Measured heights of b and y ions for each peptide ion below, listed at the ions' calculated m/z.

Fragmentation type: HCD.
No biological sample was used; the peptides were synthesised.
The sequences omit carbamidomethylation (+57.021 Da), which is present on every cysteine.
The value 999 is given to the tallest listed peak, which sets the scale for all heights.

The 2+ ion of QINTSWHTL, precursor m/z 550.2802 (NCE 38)
132.10,166 [y1]
233.15,333 [y2]
242.15,179 [b2]
370.21,999 [y3]
434.21,48 [b7^2]
484.73,50 [b8^2]
556.29,262 [y4]
643.32,215 [y5]
744.37,84 [y6]
858.41,246 [y7]

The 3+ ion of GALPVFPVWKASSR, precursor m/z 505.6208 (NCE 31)
129.07,57 [b2]
175.12,75 [y1]
242.15,188 [b3]
262.15,14 [y2]
274.66,31 [y5^2]
339.20,18 [b4]
349.18,40 [y3]
367.70,53 [y6^2]
417.24,17 [y7^2]
420.22,215 [y4]
465.76,559 [y8^2]
539.30,999 [y9^2]
548.32,140 [y5]
548.32,140 [b10^2]
585.34,27 [b6]
588.83,213 [y10^2]
637.36,996 [y11^2]
734.39,178 [y6]
833.46,68 [y7]
930.52,592 [y8]
1077.58,172 [y9]
1176.65,26 [y10]

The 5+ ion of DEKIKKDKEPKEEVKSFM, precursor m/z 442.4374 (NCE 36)
150.06,999 [y1]
245.08,204 [b2]
297.13,61 [y2]
329.19,33 [b8^3]
365.52,14 [y9^3]
371.73,116 [b6^2]
372.21,217 [b9^3]
373.17,202 [b3]
404.56,30 [b10^3]
429.24,201 [b7^2]
447.26,172 [b11^3]
451.24,22 [y11^3]
486.26,335 [b4]
490.27,171 [b12^3]
493.29,265 [b8^2]
499.25,24 [y8^2]
512.25,187 [y4]
533.29,196 [b13^3]
547.78,113 [y9^2]
557.81,386 [b9^2]
566.31,90 [b14^3]
606.34,91 [b10^2]
609.01,126 [b15^3]
614.35,65 [b5]
638.02,92 [b16^3]
670.38,76 [b11^2]
676.35,26 [y11^2]
734.90,46 [b12^2]
742.45,108 [b6]
799.43,80 [b13^2]
848.96,124 [b14^2]
857.47,64 [b7]
1114.61,22 [b9]

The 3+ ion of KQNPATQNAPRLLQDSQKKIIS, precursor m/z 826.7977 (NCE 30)
219.13,72 [y2]
257.16,470 [b2]
371.20,688 [b3]
460.31,491 [y4]
539.29,44 [b5]
588.41,108 [y5]
603.82,87 [b11^2]
640.34,65 [b6]
763.46,77 [y13^2]
780.93,118 [b14^2]
803.50,229 [y7]
838.45,512 [b15^2]
856.00,72 [y15^2]
881.96,288 [b16^2]
882.44,249 [b8]
918.53,165 [y8]
920.03,67 [y16^2]
953.48,113 [b9]
970.55,134 [y17^2]
1006.07,114 [y18^2]
1010.04,761 [b18^2]
1046.58,72 [y9]
1054.59,999 [y19^2]
1074.09,132 [b19^2]
1111.62,687 [y20^2]
1175.65,161 [y21^2]